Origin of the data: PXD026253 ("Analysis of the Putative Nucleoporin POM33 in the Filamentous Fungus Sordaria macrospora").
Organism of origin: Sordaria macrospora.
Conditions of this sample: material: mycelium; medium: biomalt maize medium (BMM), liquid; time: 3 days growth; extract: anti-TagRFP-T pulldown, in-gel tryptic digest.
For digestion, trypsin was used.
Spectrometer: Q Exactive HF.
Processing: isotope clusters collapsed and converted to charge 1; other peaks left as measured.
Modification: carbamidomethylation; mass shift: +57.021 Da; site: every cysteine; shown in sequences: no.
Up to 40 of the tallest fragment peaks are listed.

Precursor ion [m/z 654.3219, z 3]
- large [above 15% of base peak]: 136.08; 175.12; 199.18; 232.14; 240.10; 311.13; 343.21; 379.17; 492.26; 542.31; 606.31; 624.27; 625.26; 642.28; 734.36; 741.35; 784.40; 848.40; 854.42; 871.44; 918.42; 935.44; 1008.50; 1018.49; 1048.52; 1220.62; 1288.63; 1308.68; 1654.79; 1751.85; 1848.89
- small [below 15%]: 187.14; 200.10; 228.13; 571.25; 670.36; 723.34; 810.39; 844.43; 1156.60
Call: EQAQNAVATLSNQNLM[Oxidation]GR (confident, 99%)
Molecular formula: C78H133N27O30S | Error: +0.3 ppm | Bond coverage: 12 of 17 | Organism: Sordaria macrospora | Observed mass: 1959.944 Da
Ions assigned:
- 175.12: y1
- 232.14: y2
- 379.17: y3
- 492.26: y4
- 606.31: y5
- 734.36: y6
- 848.40: y7
- 935.44: y8
- 1048.52: y9
- 1220.62: y11
- 571.25: b5
- 642.28: b6
- 741.35: b7
- 670.36: y6-CH4SO
- 784.40: y7-CH4SO
- 871.44: y8-CH4SO
- 1156.60: y11-CH4SO
- 240.10: b2-H2O
- 311.13: b3-H2O
- 624.27: b6-H2O
- 625.26: b6-NH3
- 723.34: b7-H2O
- 1008.50: b10-H2O
- 200.10: internal-QA
- 228.13: internal-NL